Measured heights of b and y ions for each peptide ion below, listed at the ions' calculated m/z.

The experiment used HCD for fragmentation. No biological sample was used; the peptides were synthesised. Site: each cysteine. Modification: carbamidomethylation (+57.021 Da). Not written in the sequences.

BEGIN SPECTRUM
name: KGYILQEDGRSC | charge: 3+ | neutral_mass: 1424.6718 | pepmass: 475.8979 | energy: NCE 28
179.048 ... 14 (y1)
186.124 ... 1 (b2)
266.081 ... 7 (y2)
288.181 ... 4 (b5^2)
297.619 ... 6 (y5^2)
349.187 ... 7 (b3)
352.211 ... 3 (b6^2)
362.140 ... 1 (y6^2)
422.182 ... 2 (y3)
426.169 ... 2 (y7^2)
462.271 ... 100 (b4)
479.203 ... 46 (y4)
482.711 ... 1 (y8^2)
575.355 ... 62 (b5)
580.807 ... 2 (b10^2)
594.230 ... 63 (y5)
624.323 ... 1 (b11^2)
703.414 ... 13 (b6)
723.273 ... 70 (y6)
832.456 ... 2 (b7)
851.331 ... 10 (y7)
964.415 ... 1 (y8)
END SPECTRUM

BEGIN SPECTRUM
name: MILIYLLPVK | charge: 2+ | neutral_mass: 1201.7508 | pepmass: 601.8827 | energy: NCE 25
147.113 ... 8 (y1)
245.132 ... 71 (b2)
343.234 ... 52 (y3)
358.216 ... 42 (b3)
456.318 ... 35 (y4)
471.300 ... 16 (b4)
479.820 ... 10 (y8^2)
569.402 ... 19 (y5)
634.363 ... 14 (b5)
732.465 ... 60 (y6)
747.447 ... 11 (b6)
845.549 ... 45 (y7)
860.531 ... 9 (b7)
958.634 ... 100 (y8)
1071.718 ... 10 (y9)
END SPECTRUM

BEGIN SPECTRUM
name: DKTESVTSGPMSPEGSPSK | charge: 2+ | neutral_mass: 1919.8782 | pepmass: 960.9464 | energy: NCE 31
147.113 ... 5 (y1)
234.145 ... 5 (y2)
244.129 ... 34 (b2)
331.198 ... 87 (y3)
345.177 ... 25 (b3)
418.230 ... 8 (y4)
474.219 ... 31 (b4)
475.251 ... 26 (y5)
561.251 ... 16 (b5)
660.320 ... 35 (b6)
701.346 ... 85 (y7)
761.368 ... 25 (b7)
788.378 ... 43 (y8)
848.400 ... 22 (b8)
903.433 ... 7 (y18^2)
905.421 ... 17 (b9)
1016.472 ... 39 (y10)
1073.493 ... 76 (y11)
1160.525 ... 66 (y12)
1220.546 ... 19 (b12)
1261.573 ... 100 (y13)
1360.641 ... 16 (y14)
1447.673 ... 29 (y15)
END SPECTRUM

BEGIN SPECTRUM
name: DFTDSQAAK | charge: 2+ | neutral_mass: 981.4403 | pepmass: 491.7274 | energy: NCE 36
147.113 ... 25 (y1)
218.150 ... 29 (y2)
263.103 ... 27 (b2)
289.187 ... 42 (y3)
364.150 ... 4 (b3)
417.246 ... 7 (y4)
504.278 ... 61 (y5)
619.305 ... 54 (y6)
720.352 ... 100 (y7)
END SPECTRUM

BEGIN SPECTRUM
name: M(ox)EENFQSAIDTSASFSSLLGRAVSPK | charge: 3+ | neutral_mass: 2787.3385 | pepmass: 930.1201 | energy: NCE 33
147.113 ... 21 (y1)
244.166 ... 63 (y2)
277.085 ... 58 (b2)
331.198 ... 58 (y3)
406.128 ... 49 (b3)
430.266 ... 5 (y4)
501.303 ... 9 (y5)
520.171 ... 21 (b4)
667.239 ... 29 (b5)
710.401 ... 12 (y14^2)
714.426 ... 30 (y7)
753.917 ... 8 (y15^2)
804.441 ... 37 (y16^2)
827.510 ... 21 (y8)
861.955 ... 45 (y17^2)
918.497 ... 41 (y18^2)
940.594 ... 12 (y9)
954.015 ... 38 (y19^2)
997.531 ... 100 (y20^2)
1027.626 ... 14 (y10)
1061.561 ... 37 (y21^2)
1114.658 ... 32 (y11)
1135.095 ... 26 (y22^2)
1192.116 ... 20 (y23^2)
1256.638 ... 14 (y24^2)
1261.726 ... 19 (y12)
1348.758 ... 24 (y13)
1419.795 ... 17 (y14)
1506.828 ... 15 (y15)
1607.875 ... 14 (y16)
1722.902 ... 13 (y17)
END SPECTRUM

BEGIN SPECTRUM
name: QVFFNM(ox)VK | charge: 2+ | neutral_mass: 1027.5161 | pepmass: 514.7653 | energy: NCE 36
147.113 ... 40 (y1)
228.134 ... 25 (b2)
246.181 ... 31 (y2)
327.668 ... 4 (y5^2)
375.203 ... 6 (b3)
393.217 ... 36 (y3)
401.202 ... 3 (y6^2)
507.260 ... 100 (y4)
636.314 ... 4 (b5)
654.328 ... 97 (y5)
801.396 ... 68 (y6)
900.465 ... 4 (y7)
END SPECTRUM

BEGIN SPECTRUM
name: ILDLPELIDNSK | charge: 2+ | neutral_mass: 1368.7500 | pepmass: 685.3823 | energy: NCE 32
147.113 ... 1 (y1)
227.175 ... 24 (b2)
234.145 ... 1 (y2)
342.202 ... 87 (b3)
348.188 ... 9 (y3)
455.286 ... 2 (b4)
458.243 ... 11 (y8^2)
463.215 ... 16 (y4)
514.785 ... 4 (y9^2)
576.299 ... 10 (y5)
681.382 ... 4 (b6)
689.383 ... 11 (y6)
818.425 ... 5 (y7)
915.478 ... 100 (y8)
1028.562 ... 13 (y9)
1143.589 ... 38 (y10)
1256.673 ... 7 (y11)
END SPECTRUM

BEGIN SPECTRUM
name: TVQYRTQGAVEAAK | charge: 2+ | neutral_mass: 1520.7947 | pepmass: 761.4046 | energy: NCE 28
147.113 ... 91 (y1)
201.123 ... 36 (b2)
218.150 ... 100 (y2)
289.187 ... 93 (y3)
329.182 ... 18 (b3)
418.230 ... 65 (y4)
467.741 ... 5 (b8^2)
492.245 ... 3 (b4)
503.259 ... 36 (b9^2)
515.786 ... 2 (y10^2)
517.298 ... 14 (y5)
552.793 ... 45 (b10^2)
588.335 ... 6 (y6)
597.317 ... 9 (y11^2)
617.315 ... 80 (b11^2)
645.357 ... 19 (y7)
648.346 ... 16 (b5)
652.833 ... 56 (b12^2)
661.347 ... 49 (y12^2)
688.352 ... 8 (b13^2)
710.881 ... 7 (y13^2)
749.394 ... 7 (b6)
773.415 ... 6 (y8)
874.463 ... 13 (y9)
877.453 ... 23 (b7)
934.474 ... 8 (b8)
1005.511 ... 47 (b9)
1030.564 ... 5 (y10)
1104.580 ... 61 (b10)
1193.627 ... 14 (y11)
1233.622 ... 86 (b11)
1304.659 ... 64 (b12)
1321.686 ... 12 (y12)
1375.696 ... 72 (b13)
END SPECTRUM

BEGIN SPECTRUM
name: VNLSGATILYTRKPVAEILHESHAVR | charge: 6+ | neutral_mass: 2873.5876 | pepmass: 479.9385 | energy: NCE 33
175.119 ... 27 (y1)
214.119 ... 46 (b2)
241.645 ... 9 (y4^2)
274.187 ... 7 (y2)
285.161 ... 12 (y5^2)
327.203 ... 9 (b3)
345.224 ... 22 (y3)
354.533 ... 5 (y9^3)
418.212 ... 77 (y7^2)
421.226 ... 6 (y11^3)
471.256 ... 8 (b5)
474.754 ... 39 (y8^2)
482.283 ... 17 (y4)
486.600 ... 12 (y13^3)
531.296 ... 27 (y9^2)
542.293 ... 9 (b6)
569.315 ... 45 (y5)
595.817 ... 12 (y10^2)
615.015 ... 34 (y16^3)
631.336 ... 48 (y11^2)
643.341 ... 12 (b7)
669.369 ... 100 (y17^3)
680.870 ... 12 (y12^2)
698.358 ... 57 (y6)
707.064 ... 95 (y18^3)
729.397 ... 15 (y13^2)
744.759 ... 34 (y19^3)
778.441 ... 15 (y20^3)
802.120 ... 5 (y21^3)
835.417 ... 53 (y7)
948.501 ... 12 (y8)
1061.585 ... 5 (y9)
END SPECTRUM